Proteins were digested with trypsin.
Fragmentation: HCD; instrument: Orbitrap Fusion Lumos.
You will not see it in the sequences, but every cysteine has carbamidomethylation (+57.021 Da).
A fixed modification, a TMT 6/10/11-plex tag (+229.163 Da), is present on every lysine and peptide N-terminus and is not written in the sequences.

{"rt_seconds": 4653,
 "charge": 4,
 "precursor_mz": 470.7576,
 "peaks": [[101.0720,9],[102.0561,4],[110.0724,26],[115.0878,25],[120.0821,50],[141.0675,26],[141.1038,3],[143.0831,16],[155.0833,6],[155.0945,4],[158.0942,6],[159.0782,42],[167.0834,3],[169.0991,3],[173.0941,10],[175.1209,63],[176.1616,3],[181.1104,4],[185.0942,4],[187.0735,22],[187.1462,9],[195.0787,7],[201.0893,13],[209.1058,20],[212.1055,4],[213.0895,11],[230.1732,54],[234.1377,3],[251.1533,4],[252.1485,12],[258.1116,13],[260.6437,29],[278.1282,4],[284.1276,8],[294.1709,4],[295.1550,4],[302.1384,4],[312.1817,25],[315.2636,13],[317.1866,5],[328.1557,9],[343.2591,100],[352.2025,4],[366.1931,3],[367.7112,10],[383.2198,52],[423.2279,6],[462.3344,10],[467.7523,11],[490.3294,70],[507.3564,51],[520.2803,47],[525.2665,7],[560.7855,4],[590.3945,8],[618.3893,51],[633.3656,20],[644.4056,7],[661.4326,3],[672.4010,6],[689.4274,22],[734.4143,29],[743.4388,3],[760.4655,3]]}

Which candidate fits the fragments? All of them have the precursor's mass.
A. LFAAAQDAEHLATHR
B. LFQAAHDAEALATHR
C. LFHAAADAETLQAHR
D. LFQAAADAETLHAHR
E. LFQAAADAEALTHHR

The peptide is LFQAAADAETLHAHR (D). Totals of matched b and y ions: 8 for A, 8 for B, 5 for C, 17 for D and 12 for E.

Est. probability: 0.99
Annotated peaks:
- 175.1209: y1
- 312.1817: y2
- 383.2198: y3
- 520.2803: y4
- 260.6437: y4(2+)
- 633.3656: y5
- 317.1866: y5(2+)
- 734.4143: y6
- 367.7112: y6(2+)
- 467.7523: y8(2+)
- 525.2665: y9(2+)
- 560.7855: y10(2+)
- 343.2591: b1
- 490.3294: b2
- 618.3893: b3
- 689.4274: b4
- 760.4655: b5
- 158.0942: y1-NH3
- 294.1709: y2-H2O
- 295.1550: y2-NH3
- 366.1931: y3-NH3
- 423.2279: y7-H2O(2+)
- 672.4010: b4-NH3
- 743.4388: b5-NH3
- 315.2636: a1
- 462.3344: a2
- 590.3945: a3
- 661.4326: a4
- 115.0878: internal AA-CO
- 143.0831: internal AA
- 159.0782: internal AD-CO
- 173.0941: internal AE-CO
- 181.1104: internal HA-CO
- 187.0735: internal AD
- 201.0893: internal AE
- 209.1058: internal HA
- 251.1533: internal LH
- 258.1116: internal AAD
- 284.1276: internal AET-H2O
- 302.1384: internal AET
- 352.2025: internal TLH
- 101.0720: Imm-Q
- 102.0561: Imm-E
- 110.0724: Imm-H
- 120.0821: Imm-F
- 230.1732: intact tag